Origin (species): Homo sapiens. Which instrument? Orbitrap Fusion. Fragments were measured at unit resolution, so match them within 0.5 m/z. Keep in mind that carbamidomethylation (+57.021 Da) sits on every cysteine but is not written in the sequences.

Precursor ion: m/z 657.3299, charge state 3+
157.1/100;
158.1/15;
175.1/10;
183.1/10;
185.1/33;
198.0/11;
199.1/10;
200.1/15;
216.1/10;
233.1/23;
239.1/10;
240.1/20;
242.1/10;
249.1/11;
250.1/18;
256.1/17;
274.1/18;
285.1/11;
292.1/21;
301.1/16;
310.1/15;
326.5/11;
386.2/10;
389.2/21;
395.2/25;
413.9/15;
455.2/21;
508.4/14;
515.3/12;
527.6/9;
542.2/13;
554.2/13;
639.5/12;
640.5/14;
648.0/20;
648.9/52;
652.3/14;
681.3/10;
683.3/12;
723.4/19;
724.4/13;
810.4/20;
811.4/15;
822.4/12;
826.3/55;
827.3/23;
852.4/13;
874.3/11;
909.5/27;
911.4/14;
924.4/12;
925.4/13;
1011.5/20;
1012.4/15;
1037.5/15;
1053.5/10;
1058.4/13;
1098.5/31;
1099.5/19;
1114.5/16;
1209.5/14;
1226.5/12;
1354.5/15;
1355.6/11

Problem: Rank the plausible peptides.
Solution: AIGSASEGAQSSLQEVYHK[Label:13C(6)15N(2)] - confident, 99%

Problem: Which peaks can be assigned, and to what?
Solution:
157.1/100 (a2);
158.1/15 (?);
175.1/10 (?);
183.1/10 (?);
185.1/33 (b2);
198.0/11 (?);
199.1/10 (?);
200.1/15 (?);
216.1/10 (?);
233.1/23 (?);
239.1/10 (?);
240.1/20 (?);
242.1/10 (b3);
249.1/11 (?);
250.1/18 (?);
256.1/17 (?);
274.1/18 (?);
285.1/11 (?);
292.1/21 (y2);
301.1/16 (a4);
310.1/15 (?);
326.5/11 (?);
386.2/10 (?);
389.2/21 (?);
395.2/25 (?);
413.9/15 (?);
455.2/21 (y3);
508.4/14 (?);
515.3/12 (?);
527.6/9 (?);
542.2/13 (?);
554.2/13 (y4);
639.5/12 (?);
640.5/14 (y11-H2O^2);
648.0/20 (?);
648.9/52 (y11^2);
652.3/14 (?);
681.3/10 (?);
683.3/12 (y5);
723.4/19 (?);
724.4/13 (?);
810.4/20 (?);
811.4/15 (y6);
822.4/12 (?);
826.3/55 (?);
827.3/23 (?);
852.4/13 (?);
874.3/11 (?);
909.5/27 (?);
911.4/14 (?);
924.4/12 (y7);
925.4/13 (?);
1011.5/20 (y8);
1012.4/15 (y8+i);
1037.5/15 (?);
1053.5/10 (?);
1058.4/13 (?);
1098.5/31 (y9);
1099.5/19 (y9+i);
1114.5/16 (?);
1209.5/14 (y10-NH3);
1226.5/12 (y10);
1354.5/15 (y12);
1355.6/11 (y12+i)

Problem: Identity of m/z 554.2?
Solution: m/z 554.2 is due to y4, that is, the last 4 residues (VYHK), charge 1+.